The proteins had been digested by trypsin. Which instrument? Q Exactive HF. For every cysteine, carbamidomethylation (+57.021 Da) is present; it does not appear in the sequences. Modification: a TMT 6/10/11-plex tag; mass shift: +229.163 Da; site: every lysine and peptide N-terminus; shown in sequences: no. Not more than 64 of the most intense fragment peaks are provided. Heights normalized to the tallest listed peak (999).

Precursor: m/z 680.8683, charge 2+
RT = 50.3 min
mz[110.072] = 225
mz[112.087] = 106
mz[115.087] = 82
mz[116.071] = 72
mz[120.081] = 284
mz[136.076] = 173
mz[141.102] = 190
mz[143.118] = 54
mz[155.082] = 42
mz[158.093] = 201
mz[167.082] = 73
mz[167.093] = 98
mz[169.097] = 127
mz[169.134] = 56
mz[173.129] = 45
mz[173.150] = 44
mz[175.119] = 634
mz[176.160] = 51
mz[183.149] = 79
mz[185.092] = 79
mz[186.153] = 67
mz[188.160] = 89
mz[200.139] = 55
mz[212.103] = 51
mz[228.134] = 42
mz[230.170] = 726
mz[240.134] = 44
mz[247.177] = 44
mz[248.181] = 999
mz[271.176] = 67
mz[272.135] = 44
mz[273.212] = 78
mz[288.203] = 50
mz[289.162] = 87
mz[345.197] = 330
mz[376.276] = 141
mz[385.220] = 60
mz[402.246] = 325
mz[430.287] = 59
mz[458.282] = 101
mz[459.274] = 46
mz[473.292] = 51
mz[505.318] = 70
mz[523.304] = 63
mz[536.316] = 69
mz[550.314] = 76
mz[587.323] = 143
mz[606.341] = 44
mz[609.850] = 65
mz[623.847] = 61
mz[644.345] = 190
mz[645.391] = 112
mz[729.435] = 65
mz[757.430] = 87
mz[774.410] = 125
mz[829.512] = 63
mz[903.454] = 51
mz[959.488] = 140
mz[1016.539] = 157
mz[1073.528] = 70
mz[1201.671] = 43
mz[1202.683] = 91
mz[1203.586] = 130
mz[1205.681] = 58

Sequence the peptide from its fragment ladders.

A precursor at m/z 680.8683 with charge 2+ means a neutral mass of 1359.722 Da.

In the y series, reading runs from the C-terminus and begins at water plus a proton (19.018):
y1 175.119: +156.101 = R
y2 288.203: +113.084 = L/I
y3 402.246: +114.043 = N
y? 774.410: +372.164 = perhaps W + W
y? 903.454: +129.044 = E
y? 1016.539: +113.085 = L/I
Gap between the last y ion and the whole peptide (MH+): 344.19 = D with the terminal +229.16

b-ion ladder, read starting at the N-terminus, from a single proton (1.007):
b1 345.197: +344.190 = D with the terminal +229.16
b2 458.282: +113.085 = L/I
b3 587.323: +129.041 = E
b4 644.345: +57.022 = G
b5 757.430: +113.085 = L/I
b7 959.488: +202.058 = a gap that may be A + M, or D + S (this step gives no order)
b8 1073.528: +114.040 = N
Spacing between the final b ion and MH+ minus water: 269.19 = a gap that may be L/I + R (this step gives no order)

So far the sequence reads DLEGL<202.058>NLR, with masses in place of the unread parts. Any L could be I.

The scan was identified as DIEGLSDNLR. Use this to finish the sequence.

202.058: SD, 202.059 by calculation
Its calculated mass is 1359.720 Da, and the precursor gives 1359.722.

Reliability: 99%
Peak labels: {"112.087": "immonium R-NH3", "158.093": "y1-NH3+", "175.119": "y1+", "230.170": "cleaved tag", "271.176": "y2-NH3+", "288.203": "y2+", "345.197": "b1+", "385.220": "y3-NH3+", "402.246": "y3+", "430.287": "a2+", "458.282": "b2+", "587.323": "b3+", "644.345": "b4+", "729.435": "a5+", "757.430": "b5+", "774.410": "y7+", "903.454": "y8+", "959.488": "b7+", "1016.539": "y9+", "1073.528": "b8+"}